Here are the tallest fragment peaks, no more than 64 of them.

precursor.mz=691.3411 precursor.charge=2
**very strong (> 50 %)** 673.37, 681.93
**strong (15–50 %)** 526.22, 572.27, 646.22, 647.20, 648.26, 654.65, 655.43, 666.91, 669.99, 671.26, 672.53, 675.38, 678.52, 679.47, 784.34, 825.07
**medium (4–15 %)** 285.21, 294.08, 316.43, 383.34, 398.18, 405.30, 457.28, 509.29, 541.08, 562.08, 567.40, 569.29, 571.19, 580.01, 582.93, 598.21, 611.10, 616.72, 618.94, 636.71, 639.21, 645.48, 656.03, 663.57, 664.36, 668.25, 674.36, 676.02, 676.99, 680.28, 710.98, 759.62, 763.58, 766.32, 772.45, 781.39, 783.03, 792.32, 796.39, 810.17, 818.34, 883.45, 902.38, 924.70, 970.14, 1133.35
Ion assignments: y4 457.28, y10^2 567.40, y5 572.27, b5 598.21, y6 671.26, precursor-H2O^2 681.93, y7-H2O 766.32, y7 784.34, b7-H2O 792.32, y8 883.45, y10 1133.35
Leading candidate: FTYSVLVDGC[Carbamidomethyl]SK[Label:13C(6)], 0.99
Mods: carbamidomethylation on C10 and a heavy SILAC label on K12; Theoretical neutral mass: 1380.6691 Da; Intensity explained: 26%; Cleavages seen: 6 of 11; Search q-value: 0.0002; Residues the ladder does not order: F1-T2, Y3-S4, G9-K12

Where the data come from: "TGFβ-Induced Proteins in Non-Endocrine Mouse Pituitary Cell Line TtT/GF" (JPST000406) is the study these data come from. This one is from Mus musculus. The sample: strain: TtT/GF; material: cultured cells; silac mix: vehicle (light) and TGFβ (heavy); fraction: fraction 8. Proteins were digested with trypsin. Data acquired on LTQ Orbitrap. Fragment m/z values are accurate only to about 0.5.